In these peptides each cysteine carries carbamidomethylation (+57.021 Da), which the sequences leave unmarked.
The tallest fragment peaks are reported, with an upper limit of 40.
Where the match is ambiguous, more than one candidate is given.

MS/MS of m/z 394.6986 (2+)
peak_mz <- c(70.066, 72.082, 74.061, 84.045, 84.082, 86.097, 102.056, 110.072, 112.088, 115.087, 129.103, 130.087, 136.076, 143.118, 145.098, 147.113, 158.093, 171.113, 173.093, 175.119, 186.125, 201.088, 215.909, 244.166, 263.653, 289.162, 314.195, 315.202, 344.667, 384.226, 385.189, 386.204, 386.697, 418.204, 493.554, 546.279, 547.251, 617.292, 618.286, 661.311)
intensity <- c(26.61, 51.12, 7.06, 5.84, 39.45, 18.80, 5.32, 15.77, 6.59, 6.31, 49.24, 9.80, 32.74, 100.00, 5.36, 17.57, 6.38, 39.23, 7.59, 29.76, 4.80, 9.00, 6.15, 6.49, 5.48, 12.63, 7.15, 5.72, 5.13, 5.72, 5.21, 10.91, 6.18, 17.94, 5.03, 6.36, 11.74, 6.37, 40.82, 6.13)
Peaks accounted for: 72.08 = immonium V, 84.05 = immonium E-H2O, 102.06 = immonium E, 112.09 = immonium R-NH3, 143.12 = a2+, 158.09 = y1-NH3+, 171.11 = b2+, 173.09 = int(AE-CO), 175.12 = y1+, 201.09 = int(AE), 289.16 = y3+, 418.20 = y4+, 547.25 = y5+, 618.29 = y6+
Peptide call: AVAEEGGR
Confidence in the match: near certain
PTMs: none | Molecular formula: C31H53N11O13 | Precursor mass error: +0.3 ppm | Intensity explained: 52% | Cleavages seen: 5 of 7 | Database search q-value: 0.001 | Taxon: Ectocarpus siliculosus

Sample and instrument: Organism(s): Ectocarpus siliculosus. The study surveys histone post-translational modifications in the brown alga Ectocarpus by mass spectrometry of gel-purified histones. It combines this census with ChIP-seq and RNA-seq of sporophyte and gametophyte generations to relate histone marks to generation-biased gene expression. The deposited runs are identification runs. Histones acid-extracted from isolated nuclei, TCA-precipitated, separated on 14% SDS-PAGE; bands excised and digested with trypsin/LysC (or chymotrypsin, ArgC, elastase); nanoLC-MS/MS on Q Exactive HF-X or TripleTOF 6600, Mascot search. Sample details: strain: Ec32; material: histones from isolated nuclei; extract: acid-extracted histones, SDS-PAGE gel band, protease digest. Digestion protease: trypsin. Instrument used: Q Exactive HF-X. Fragmentation used: HCD.